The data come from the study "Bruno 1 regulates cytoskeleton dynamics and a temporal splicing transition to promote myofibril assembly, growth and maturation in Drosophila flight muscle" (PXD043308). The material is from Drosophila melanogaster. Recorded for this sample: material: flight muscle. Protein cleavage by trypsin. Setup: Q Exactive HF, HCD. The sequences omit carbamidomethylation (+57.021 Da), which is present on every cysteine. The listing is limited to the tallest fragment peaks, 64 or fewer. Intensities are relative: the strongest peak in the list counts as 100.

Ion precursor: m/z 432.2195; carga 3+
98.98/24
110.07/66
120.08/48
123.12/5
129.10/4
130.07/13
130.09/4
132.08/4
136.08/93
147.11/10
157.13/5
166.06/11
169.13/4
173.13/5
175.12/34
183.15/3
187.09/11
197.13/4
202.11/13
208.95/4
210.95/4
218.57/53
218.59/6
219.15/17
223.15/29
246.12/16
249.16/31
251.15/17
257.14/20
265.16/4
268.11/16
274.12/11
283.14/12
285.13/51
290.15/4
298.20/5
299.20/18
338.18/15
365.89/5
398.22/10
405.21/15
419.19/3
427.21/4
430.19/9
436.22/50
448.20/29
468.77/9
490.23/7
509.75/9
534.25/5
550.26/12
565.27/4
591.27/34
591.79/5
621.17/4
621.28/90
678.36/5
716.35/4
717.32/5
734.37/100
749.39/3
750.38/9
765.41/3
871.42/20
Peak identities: 175.12 y1 +R, 405.21 y3 +TE, 534.25 y4 +E, 621.28 y5 +S, 734.37 y6 +I, 871.42 y7 +H, 436.22 y7^2+, 509.75 y8^2+ +F, 716.35 y6-H2O, 427.21 y7-H2O^2+, 249.16 a2, 223.15 internal HI-CO, 251.15 internal HI, 257.14 internal FH-CO, 285.13 internal FH, 338.18 internal HIS, 398.22 internal FHI, 448.20 internal YFH, 110.07 Imm-H, 120.08 Imm-F, 136.08 Imm-Y
Candidate peptides: {"LYFHISETER": "99%"}
Calculated monoisotopic mass: 1293.6354 Da; Precursor error: +1.0 ppm; Protein: Transmembrane emp24 domain-containing protein eca (eca, Q9I7K5); Measured neutral mass: 1293.637 Da